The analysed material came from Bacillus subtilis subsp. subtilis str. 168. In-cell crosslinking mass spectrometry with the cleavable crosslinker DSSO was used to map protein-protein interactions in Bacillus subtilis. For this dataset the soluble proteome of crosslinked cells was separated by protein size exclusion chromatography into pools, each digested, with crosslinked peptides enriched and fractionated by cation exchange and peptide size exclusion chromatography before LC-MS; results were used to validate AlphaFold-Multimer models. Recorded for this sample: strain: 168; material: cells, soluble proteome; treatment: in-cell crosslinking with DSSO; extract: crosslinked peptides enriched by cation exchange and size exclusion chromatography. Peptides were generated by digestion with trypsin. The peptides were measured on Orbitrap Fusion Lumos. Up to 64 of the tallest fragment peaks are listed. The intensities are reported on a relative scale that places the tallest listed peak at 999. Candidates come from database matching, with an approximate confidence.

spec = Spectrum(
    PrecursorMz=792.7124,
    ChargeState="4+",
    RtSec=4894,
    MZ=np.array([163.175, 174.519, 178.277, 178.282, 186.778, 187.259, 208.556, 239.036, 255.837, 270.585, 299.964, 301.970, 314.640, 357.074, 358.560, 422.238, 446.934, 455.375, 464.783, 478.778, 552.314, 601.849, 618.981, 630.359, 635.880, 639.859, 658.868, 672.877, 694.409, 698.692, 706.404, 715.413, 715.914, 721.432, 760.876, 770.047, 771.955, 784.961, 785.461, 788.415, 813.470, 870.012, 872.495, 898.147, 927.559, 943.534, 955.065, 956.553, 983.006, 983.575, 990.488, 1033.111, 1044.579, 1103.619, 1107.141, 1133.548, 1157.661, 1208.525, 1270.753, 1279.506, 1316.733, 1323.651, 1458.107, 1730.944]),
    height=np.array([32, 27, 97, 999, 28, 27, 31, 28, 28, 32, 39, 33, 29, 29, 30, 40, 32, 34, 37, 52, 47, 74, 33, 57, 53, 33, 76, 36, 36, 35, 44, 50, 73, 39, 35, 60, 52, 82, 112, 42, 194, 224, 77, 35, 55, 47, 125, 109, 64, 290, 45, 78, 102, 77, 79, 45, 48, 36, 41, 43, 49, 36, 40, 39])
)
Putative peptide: ASGRSLLTGLFVGGIIGGAAVLLTAPSSGKQLR
Confidence: 90%
Other contenders: none close
PTMs: none; Calculated monoisotopic mass: 3166.8190 Da; Share of listed intensity explained: 48%; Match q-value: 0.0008; Protein: Uncharacterized membrane protein YhaH (yhaH, O07516); Residues: 2-34; Taxon: Bacillus subtilis; Observed mass: 3166.820 Da; Order taken from the database: A1-G9, G18-V21, P26-R33
Labelled peaks:
872.495  y8
943.534  y9
1044.579  y10
1157.661  y11
1270.753  y12
635.880  y12(2+)
784.961  y16(2+)
813.470  y17(2+)
870.012  y18(2+)
955.065  y20(2+)
983.575  y21(2+)
1033.111  y22(2+)
422.238  b9(2+)
956.553  b10
478.778  b10(2+)
1103.619  b11
552.314  b11(2+)
601.849  b12(2+)
630.359  b13(2+)
1316.733  b14
658.868  b14(2+)
715.413  b15(2+)
771.955  b16(2+)
706.404  b15-18(2+)
715.914  b15(2+) isotope
785.461  y16(2+) isotope